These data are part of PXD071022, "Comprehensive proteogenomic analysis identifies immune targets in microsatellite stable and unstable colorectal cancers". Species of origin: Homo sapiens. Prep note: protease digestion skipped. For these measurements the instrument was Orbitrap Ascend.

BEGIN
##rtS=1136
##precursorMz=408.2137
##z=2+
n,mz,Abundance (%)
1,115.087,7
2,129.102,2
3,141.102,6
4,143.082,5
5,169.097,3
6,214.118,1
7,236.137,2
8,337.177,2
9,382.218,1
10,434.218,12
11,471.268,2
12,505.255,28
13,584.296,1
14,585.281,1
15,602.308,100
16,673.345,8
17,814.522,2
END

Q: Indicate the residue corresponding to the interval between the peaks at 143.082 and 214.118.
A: The interval measures 71.036 and matches alanine (A), residue mass 71.037.

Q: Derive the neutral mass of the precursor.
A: The neutral mass is 814.413 Da, from (m/z − 1.00728) × 2.

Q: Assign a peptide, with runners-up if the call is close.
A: AAAPAGRAM [99%]

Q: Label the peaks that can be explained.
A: 602.308 = y(6), 505.255 = y(5), 434.218 = y(4), 673.345 = y(7), 115.087 = a(2), 141.102 = int. AP-CO, 143.082 = b(2), 169.097 = int. AP, 337.177 = y(7)++, 585.281 = y(6)-NH3, 214.118 = b(3), 382.218 = int. PAGR